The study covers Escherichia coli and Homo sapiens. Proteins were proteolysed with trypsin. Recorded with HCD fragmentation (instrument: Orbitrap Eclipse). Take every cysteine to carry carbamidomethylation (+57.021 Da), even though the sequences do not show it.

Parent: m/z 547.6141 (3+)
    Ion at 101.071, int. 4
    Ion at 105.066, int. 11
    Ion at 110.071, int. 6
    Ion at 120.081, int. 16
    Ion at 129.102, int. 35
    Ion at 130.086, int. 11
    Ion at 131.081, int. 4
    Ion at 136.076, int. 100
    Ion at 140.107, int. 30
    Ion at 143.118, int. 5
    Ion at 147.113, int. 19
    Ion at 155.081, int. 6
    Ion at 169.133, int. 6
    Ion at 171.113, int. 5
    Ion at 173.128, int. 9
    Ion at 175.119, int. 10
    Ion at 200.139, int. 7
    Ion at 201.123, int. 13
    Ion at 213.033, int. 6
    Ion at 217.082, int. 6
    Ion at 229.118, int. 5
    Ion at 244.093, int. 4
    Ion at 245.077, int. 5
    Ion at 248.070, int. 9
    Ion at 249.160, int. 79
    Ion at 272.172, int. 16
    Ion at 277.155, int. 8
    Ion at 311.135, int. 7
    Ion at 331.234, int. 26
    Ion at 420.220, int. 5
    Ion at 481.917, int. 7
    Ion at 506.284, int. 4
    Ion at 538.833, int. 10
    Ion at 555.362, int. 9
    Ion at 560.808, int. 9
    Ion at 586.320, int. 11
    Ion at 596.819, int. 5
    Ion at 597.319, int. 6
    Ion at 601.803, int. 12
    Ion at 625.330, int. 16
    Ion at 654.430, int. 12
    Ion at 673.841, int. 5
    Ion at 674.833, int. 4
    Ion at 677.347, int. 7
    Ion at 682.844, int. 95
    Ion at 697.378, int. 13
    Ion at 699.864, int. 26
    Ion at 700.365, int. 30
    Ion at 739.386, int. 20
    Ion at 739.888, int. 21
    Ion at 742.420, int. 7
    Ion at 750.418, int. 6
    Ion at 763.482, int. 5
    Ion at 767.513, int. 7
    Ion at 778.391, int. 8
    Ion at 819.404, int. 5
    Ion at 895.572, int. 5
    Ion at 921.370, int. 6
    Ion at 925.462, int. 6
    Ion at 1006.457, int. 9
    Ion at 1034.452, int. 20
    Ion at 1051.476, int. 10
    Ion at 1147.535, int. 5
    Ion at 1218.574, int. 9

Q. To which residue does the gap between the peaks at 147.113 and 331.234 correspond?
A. Spacing 184.121 -> lysine (K) with propionylation, residue mass 184.121.

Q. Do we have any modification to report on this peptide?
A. Yes, this peptide carries propionylation on K11.

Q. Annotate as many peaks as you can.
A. 147.11 y1, 331.23 y2, 763.48 y5, 560.81 y8++, 625.33 y9++, 682.84 y10++, 739.39 y11++, 277.16 b2, 1034.45 b8, 129.10 y1-H2O, 130.09 y1-NH3, 673.84 y10-H2O++, 249.16 a2, 1006.46 a8, 201.12 internal-ID-CO, 217.08 internal-DE-CO, 229.12 internal-ID, 244.09 internal-EN, 245.08 internal-DE, 101.07 immonium Q, 136.08 immonium Y, 739.89 y11++ iso1

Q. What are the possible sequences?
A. YIDENQDRYIK(+56.03)K
Confidence: 90%

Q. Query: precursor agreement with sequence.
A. The mass error is -0.1 ppm, as the calculated m/z is 547.6141.

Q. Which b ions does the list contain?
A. b2 and b8.

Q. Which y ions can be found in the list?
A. y1, y2, y5, y8, y9, y10 and y11.